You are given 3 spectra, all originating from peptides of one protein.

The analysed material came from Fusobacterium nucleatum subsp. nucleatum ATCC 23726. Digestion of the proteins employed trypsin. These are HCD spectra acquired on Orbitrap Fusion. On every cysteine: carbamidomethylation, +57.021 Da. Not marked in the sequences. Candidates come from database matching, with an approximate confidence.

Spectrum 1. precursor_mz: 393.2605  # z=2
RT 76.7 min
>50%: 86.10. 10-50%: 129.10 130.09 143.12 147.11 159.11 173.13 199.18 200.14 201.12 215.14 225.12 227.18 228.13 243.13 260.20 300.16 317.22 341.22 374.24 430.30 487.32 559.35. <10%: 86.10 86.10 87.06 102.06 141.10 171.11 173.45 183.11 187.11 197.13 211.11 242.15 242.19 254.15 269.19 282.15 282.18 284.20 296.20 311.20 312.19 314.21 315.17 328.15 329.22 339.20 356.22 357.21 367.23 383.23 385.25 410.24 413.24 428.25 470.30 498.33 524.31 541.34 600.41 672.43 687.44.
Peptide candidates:
1) LLELGIK, probability 85%
2) IIELGLK, probability 5%
3) LIELGLK, probability 5%
Peak labels for the leading candidate: 147.11 (y1+) | 260.20 (y2+) | 317.22 (y3+) | 430.30 (y4+) | 559.35 (y5+) | 672.43 (y6+) | 227.18 (b2+) | 356.22 (b3+) | 129.10 (y1-H2O+) | 130.09 (y1-NH3+) | 242.19 (y2-H2O+) | 541.34 (y5-H2O+) | 199.18 (a2+) | 143.12 (int(LG-CO)) | 171.11 (int(LG)) | 215.14 (int(LE-CO)) | 225.12 (int(LE-H2O)) | 243.13 (int(LE)) | 282.15 (int(ELG-H2O)) | 284.20 (int(LGI)) | 300.16 (int(ELG)) | 413.24 (int(LELG)) | 86.10 (immonium L/I) | 102.06 (immonium E)

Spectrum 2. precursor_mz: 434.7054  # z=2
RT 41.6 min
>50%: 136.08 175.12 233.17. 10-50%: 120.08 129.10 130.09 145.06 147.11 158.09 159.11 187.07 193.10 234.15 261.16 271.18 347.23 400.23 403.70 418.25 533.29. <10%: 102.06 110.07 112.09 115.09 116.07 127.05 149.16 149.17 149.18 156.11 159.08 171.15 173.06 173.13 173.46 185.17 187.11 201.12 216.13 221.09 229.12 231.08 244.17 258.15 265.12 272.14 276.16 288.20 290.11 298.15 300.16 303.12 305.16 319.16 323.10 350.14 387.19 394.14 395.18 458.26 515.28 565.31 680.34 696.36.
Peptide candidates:
1) DGYGELSK, probability 99%
Peak labels: 147.11 (y1+) | 234.15 (y2+) | 347.23 (y3+) | 533.29 (y5+) | 696.36 (y6+) | 173.06 (b2+) | 129.10 (y1-H2O+) | 130.09 (y1-NH3+) | 216.13 (y2-H2O+) | 458.26 (y4-H2O+) | 515.28 (y5-H2O+) | 258.15 (y5-H2O++) | 145.06 (a2+) | 300.16 (int(GEL)) | 350.14 (int(YGE)) | 387.19 (int(GELS)) | 102.06 (immonium E) | 136.08 (immonium Y)

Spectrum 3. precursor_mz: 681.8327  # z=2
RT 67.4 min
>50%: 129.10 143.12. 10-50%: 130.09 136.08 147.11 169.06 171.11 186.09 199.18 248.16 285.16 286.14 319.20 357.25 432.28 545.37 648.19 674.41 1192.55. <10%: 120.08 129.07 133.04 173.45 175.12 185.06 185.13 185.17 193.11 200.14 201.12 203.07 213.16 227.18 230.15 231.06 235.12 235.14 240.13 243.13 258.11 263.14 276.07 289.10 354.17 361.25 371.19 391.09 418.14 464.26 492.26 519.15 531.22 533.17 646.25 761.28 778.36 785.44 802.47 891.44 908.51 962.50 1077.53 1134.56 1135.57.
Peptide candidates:
1) GIDDCQELLATK, probability 99%
Peak labels: 147.11 (y1+) | 248.16 (y2+) | 319.20 (y3+) | 432.28 (y4+) | 545.37 (y5+) | 674.41 (y6+) | 802.47 (y7+) | 962.50 (y8+) | 1077.53 (y9+) | 1192.55 (y10+) | 171.11 (b2+) | 286.14 (b3+) | 129.10 (y1-H2O+) | 130.09 (y1-NH3+) | 230.15 (y2-H2O+) | 785.44 (y7-NH3+) | 143.12 (a2+) | 185.13 (int(LA)) | 199.18 (int(LL-CO)) | 203.07 (int(DD-CO)) | 227.18 (int(LL)) | 231.06 (int(DD)) | 243.13 (int(EL)) | 258.11 (int(QE)) | 276.07 (int(DC)) | 289.10 (int(CQ)) | 371.19 (int(QEL)) | 391.09 (int(DDC)) | 418.14 (int(CQE)) | 519.15 (int(DDCQ)) | 531.22 (int(CQEL)) | 533.17 (int(DCQE)) | 133.04 (immonium C(cam))

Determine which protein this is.
Cysteine--tRNA ligase (cysS, Q8RIK9).

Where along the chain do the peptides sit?
DGYGELSK (151-158), GIDDCQELLATK (337-348), LLELGIK (455-461).

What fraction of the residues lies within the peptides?
Residues covered: 27; residues in the protein: 473; coverage: 6%.